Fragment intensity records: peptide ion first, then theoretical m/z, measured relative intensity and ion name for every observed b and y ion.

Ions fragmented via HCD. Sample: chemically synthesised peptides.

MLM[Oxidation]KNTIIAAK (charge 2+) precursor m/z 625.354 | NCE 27
147.113	73	y1
218.150	34	y2
245.132	27	b2
289.187	48	y3
392.167	23	b3
402.271	24	y4
424.722	5	b7(2+)
481.264	8	b8(2+)
503.292	100	y9(2+)
515.355	8	y5
516.783	6	b9(2+)
552.301	10	b10(2+)
559.834	48	y10(2+)
634.305	5	b5
730.446	52	y7
735.353	8	b6
848.437	24	b7
961.521	19	b8
1005.576	47	y9
1032.558	16	b9
1103.595	21	b10
1118.660	5	y10

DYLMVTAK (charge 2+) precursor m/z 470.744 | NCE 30
147.113	10	y1
218.150	16	y2
279.098	48	b2
319.198	38	y3
331.699	2	y6(2+)
392.182	8	b3
418.266	29	y4
549.307	72	y5
662.391	100	y6

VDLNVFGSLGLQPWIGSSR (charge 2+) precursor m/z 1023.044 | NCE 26
175.119	3	y1
215.103	2	b2
262.151	4	y2
328.187	4	b3
349.183	3	y3
406.204	43	y4
442.230	31	b4
519.289	11	y5
541.298	30	b5
688.366	12	b6
705.368	4	y6
745.388	5	b7
752.899	4	y14(2+)
802.421	100	y7
832.420	7	b8
859.455	3	y16(2+)
915.997	3	y17(2+)
930.479	32	y8
945.504	13	b9
1002.525	6	b10
1043.563	13	y9
1100.585	62	y10
1115.609	8	b11
1213.669	18	y11
1243.668	20	b12
1300.701	13	y12
1357.722	36	y13
1504.791	37	y14
1603.859	3	y15
1639.884	3	b15

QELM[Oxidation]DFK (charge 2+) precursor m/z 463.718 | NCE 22
147.113	21	y1
258.108	12	b2
294.181	100	y2
335.167	39	y5(2+)
371.193	2	b3
409.208	66	y3
518.228	1	b4
556.244	59	y4
633.255	12	b5
669.328	55	y5
780.323	3	b6
798.370	8	y6

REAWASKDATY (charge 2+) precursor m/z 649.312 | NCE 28
182.081	15	y1
283.129	44	y2
286.151	6	b2
354.166	4	y3
357.188	13	b3
469.193	3	y4
472.733	83	b8(2+)
508.251	100	b9(2+)
543.267	36	b4
558.775	77	b10(2+)
597.288	10	y5
614.305	67	b5
684.320	12	y6
701.337	53	b6
755.357	4	y7
829.432	49	b7
944.458	45	b8
1012.473	3	y9
1015.496	36	b9
1116.543	3	b10

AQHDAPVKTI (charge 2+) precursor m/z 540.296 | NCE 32
132.102	16	y1
200.103	31	b2
233.150	93	y2
310.643	9	b6(2+)
337.162	32	b3
361.245	35	y3
424.225	6	b8(2+)
440.748	39	y8(2+)
452.189	51	b4
474.749	37	b9(2+)
523.226	100	b5
557.366	22	y5
620.279	19	b6
628.403	18	y6
719.347	93	b7
743.430	14	y7
847.442	28	b8
880.489	37	y8

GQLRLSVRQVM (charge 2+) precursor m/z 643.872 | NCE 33
150.058	32	y1
186.087	66	b2
249.127	20	y2
299.171	11	b3
377.185	11	y3
455.272	18	b4
455.783	100	b8(2+)
494.790	7	y8(2+)
519.812	52	b9(2+)
533.286	14	y4
551.332	16	y9(2+)
568.357	5	b5
569.346	52	b10(2+)
615.361	9	y10(2+)
632.355	14	y5
655.389	14	b6
719.387	36	y6
754.457	23	b7
832.471	52	y7
910.558	7	b8

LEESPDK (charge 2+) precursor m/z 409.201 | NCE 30
147.113	25	y1
243.134	44	b2
262.140	13	y2
359.193	100	y3
372.177	2	b3
446.225	49	y4
575.267	79	y5
704.310	93	y6

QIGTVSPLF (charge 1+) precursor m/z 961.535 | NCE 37
166.086	10	y1
242.150	59	b2
279.170	69	y2
299.171	31	b3
376.223	100	y3
400.219	33	b4
463.255	51	y4
499.287	4	b5
586.320	4	b6

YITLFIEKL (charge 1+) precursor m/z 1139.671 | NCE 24
260.197	6	y2
378.202	10	b3
389.239	7	y3
491.286	18	b4
502.324	37	y4
638.355	100	b5
649.392	34	y5
751.439	83	b6
762.476	16	y6
863.524	27	y7
880.482	94	b7
1008.576	80	b8

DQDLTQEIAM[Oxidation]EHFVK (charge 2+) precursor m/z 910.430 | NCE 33
147.113	10	y1
244.093	45	b2
246.181	8	y2
359.120	100	b3
393.250	12	y3
472.204	11	b4
530.309	19	y4
573.251	11	b5
624.308	1	y10(2+)
659.351	7	y5
674.832	2	y11(2+)
701.310	2	b6
788.887	3	y13(2+)
806.387	8	y6
830.353	7	b7
852.917	1	y14(2+)
877.424	22	y7
943.437	2	b8
990.508	15	y8
1119.550	14	y9
1247.609	10	y10
1348.657	17	y11
1461.741	2	y12
1576.768	2	y13

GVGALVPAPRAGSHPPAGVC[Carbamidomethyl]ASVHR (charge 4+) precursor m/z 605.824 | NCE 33
157.097	14	b2
175.119	12	y1
214.119	13	b3
285.156	5	b4
398.240	5	b5
527.267	11	y10(2+)
569.315	4	y5
575.793	100	y11(2+)
641.995	40	y19(3+)
675.018	7	y20(3+)
712.713	10	y21(3+)
729.346	7	y6
736.392	5	y22(3+)
751.868	2	y15(2+)
755.399	28	y23(3+)
828.414	3	y7
885.436	6	y8
913.963	2	y18(2+)
956.473	5	y9
962.490	57	y19(2+)
1012.024	3	y20(2+)
1053.526	17	y10
1150.579	4	y11

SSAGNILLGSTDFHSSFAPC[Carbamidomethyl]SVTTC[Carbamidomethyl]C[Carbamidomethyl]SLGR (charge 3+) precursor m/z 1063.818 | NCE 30
175.071	5	b2
175.119	7	y1
232.140	13	y2
303.130	5	b4
345.224	6	y3
417.173	26	b5
432.257	4	y4
530.257	39	b6
592.287	10	y5
643.341	14	b7
699.302	28	y12(2+)
734.821	5	y13(2+)
752.318	15	y6
756.425	5	b8
813.446	5	b9
853.365	21	y7
954.413	47	y8
963.916	17	y17(2+)
1037.451	34	y18(2+)
1053.482	11	y9
1094.964	6	y19(2+)
1140.514	24	y10
1145.488	6	y20(2+)
1189.004	8	y21(2+)
1217.515	50	y22(2+)
1263.622	8	b13
1274.057	31	y23(2+)
1300.544	10	y11
1330.599	40	y24(2+)
1379.599	4	b26(2+)
1387.141	5	y25(2+)
1397.597	100	y12
1468.634	30	y13
1508.192	5	y28(2+)
1615.703	9	y14
1702.735	13	y15
1789.767	18	y16

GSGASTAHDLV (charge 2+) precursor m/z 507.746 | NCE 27
118.086	44	y1
145.061	29	b2
202.082	9	b3
273.119	25	b4
435.719	24	y9(2+)
449.207	8	b10(2+)
479.235	8	y10(2+)
483.256	13	y4
554.293	14	y5
655.341	21	y6
742.373	100	y7
784.322	11	b9
813.410	16	y8
870.432	53	y9
897.406	47	b10